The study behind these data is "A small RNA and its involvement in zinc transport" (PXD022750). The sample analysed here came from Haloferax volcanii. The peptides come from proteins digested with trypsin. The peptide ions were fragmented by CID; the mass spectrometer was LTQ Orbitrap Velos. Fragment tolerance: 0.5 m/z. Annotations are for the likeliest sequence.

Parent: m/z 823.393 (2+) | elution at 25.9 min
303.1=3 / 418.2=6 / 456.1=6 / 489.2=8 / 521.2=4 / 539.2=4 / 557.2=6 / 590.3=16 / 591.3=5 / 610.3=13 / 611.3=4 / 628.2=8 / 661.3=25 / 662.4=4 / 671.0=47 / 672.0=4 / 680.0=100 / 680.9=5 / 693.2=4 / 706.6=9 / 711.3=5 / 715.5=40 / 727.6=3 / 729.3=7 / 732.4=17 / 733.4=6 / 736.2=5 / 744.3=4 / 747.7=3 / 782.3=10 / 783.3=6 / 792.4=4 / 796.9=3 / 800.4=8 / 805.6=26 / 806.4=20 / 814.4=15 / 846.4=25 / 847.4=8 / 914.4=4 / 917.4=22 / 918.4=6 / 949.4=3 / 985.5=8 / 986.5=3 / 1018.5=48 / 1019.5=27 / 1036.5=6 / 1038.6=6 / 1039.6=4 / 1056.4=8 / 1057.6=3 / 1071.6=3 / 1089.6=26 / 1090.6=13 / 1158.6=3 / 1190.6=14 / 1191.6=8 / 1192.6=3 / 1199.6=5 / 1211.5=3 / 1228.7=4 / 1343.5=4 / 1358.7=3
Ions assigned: 303.1 -> y3 | 418.2 -> y4 | 456.1 -> b5 | 489.2 -> y5 | 539.2 -> b6-H2O | 557.2 -> b6 | 590.3 -> y6 | 591.3 -> y6 isotope | 610.3 -> b7-H2O | 628.2 -> b7 | 661.3 -> y7 | 662.4 -> y7 isotope | 671.0 -> y15-H2O^2+ | 680.0 -> y15^2+ | 706.6 -> y16-H2O^2+ | 711.3 -> b8-H2O | 715.5 -> y16^2+ | 729.3 -> b8 | 732.4 -> y8 | 733.4 -> y8 isotope | 782.3 -> b9-H2O | 783.3 -> b9-H2O isotope | 800.4 -> b9 | 814.4 -> precursor-H2O^2+ | 846.4 -> y9 | 847.4 -> y9 isotope | 914.4 -> b10 | 917.4 -> y10 | 918.4 -> y10 isotope | 985.5 -> b11 | 986.5 -> b11 isotope | 1018.5 -> y11 | 1019.5 -> y11 isotope | 1038.6 -> b12-H2O | 1056.4 -> b12 | 1057.6 -> b12 isotope | 1071.6 -> y12-H2O | 1089.6 -> y12 | 1090.6 -> y12 isotope | 1190.6 -> y13 | 1191.6 -> y13 isotope | 1211.5 -> b14-NH3 | 1228.7 -> b14 | 1343.5 -> b15 | 1358.7 -> y15
Suggested sequence: TDAPATATANAATADAGR (99%)
Modifications: none
Theoretical neutral mass: 1644.7703 Da
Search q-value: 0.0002
Order not shown by the fragments: T1-D2, P4-A5, A16-R18